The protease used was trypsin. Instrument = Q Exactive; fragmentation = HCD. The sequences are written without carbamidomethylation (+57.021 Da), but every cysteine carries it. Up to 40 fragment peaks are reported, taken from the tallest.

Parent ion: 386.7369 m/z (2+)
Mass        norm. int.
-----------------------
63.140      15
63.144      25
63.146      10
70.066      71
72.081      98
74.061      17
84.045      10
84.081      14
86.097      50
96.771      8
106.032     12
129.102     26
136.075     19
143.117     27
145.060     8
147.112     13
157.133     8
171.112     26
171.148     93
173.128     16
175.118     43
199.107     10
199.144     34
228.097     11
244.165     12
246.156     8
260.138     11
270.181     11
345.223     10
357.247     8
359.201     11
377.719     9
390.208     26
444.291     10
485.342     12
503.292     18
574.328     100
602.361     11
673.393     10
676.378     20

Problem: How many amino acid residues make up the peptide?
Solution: It has 8 residues.

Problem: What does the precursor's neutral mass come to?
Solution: 771.459 Da, where the mass equals 2 times (m/z − 1.00728).

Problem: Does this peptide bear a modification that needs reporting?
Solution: No reportable modification.

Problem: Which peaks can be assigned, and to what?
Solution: 175.118 -> y1 +R, 390.208 -> y4 +SAG, 503.292 -> y5 +L, 574.328 -> y6 +A, 673.393 -> y7 +V, 199.144 -> b2 +VV, 270.181 -> b3 +A, 171.148 -> a2, 143.117 -> int(VA-CO), 171.112 -> int(VA), 72.081 -> imm(V), 86.097 -> imm(L/I)

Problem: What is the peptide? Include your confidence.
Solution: VVALSAGR
Match probability: 99%

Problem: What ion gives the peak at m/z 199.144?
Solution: m/z 199.144 is assigned as b2, that is, the first 2 residues (VV), charge 1+.

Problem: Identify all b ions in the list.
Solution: b2 and b3.

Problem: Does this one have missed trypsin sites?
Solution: Count: 0.

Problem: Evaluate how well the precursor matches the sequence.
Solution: The error is -1.3 ppm relative to the theoretical m/z of 386.7374.